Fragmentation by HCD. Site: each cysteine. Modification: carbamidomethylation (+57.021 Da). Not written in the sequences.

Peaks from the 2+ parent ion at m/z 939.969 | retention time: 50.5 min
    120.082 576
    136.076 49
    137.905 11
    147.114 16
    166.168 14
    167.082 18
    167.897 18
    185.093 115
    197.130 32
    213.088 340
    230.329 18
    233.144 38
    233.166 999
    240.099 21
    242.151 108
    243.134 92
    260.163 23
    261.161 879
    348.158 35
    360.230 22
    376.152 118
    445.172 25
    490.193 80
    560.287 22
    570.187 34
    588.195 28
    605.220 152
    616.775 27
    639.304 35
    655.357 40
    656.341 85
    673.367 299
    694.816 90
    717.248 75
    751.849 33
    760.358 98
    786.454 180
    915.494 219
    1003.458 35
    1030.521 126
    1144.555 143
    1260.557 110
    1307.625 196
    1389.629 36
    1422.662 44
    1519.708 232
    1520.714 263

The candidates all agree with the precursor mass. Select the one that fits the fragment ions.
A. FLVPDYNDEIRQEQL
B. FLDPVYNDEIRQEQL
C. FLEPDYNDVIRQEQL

Best fit: A
A count of matched b and y ions gives 12 for A, 8 for B and 4 for C.

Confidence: 99%
Peak labels:
imm. F	120.082
imm. Y	136.076
internal PD-CO	185.093
internal VP	197.130
internal PD	213.088
a2	233.166
y2-H2O	242.151
y2-NH3	243.134
y2	260.163
b2	261.161
b3	360.230
internal PDY	376.152
internal PDYN	490.193
internal PDYND	605.220
y5-H2O	655.357
y5-NH3	656.341
y5	673.367
y12-NH3^2+	751.849
y12^2+	760.358
y6	786.454
y7	915.494
y8	1030.521
y9	1144.555
y10	1307.625
y11	1422.662
y12	1519.708
y12 iso1	1520.714